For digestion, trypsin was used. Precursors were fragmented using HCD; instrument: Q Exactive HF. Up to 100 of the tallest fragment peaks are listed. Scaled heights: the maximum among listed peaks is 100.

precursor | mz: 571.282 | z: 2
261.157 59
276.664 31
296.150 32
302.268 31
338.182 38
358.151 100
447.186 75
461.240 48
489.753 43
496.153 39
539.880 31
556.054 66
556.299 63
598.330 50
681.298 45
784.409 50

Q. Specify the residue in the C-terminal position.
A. K (lysine).

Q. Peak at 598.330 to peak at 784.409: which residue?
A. Gap 186.079: tryptophan (W), residue mass 186.079.

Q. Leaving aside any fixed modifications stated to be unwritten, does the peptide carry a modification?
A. Yes, report lactylation on K6.

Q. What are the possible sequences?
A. YGHWHK[Lactyl]NK
Certainty: 0.85

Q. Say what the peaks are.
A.
  358.15 b3
  261.16 y2
  598.33 y4
  784.41 y5
  461.24 y6++
  681.30 b5
  489.75 y7++
  338.18 int. HK[Lactyl]

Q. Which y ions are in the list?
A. y2, y4, y5, y6 and y7.

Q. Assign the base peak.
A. The annotation at m/z 358.151 is b3, which stands for the first 3 residues (YGH), charge 1+.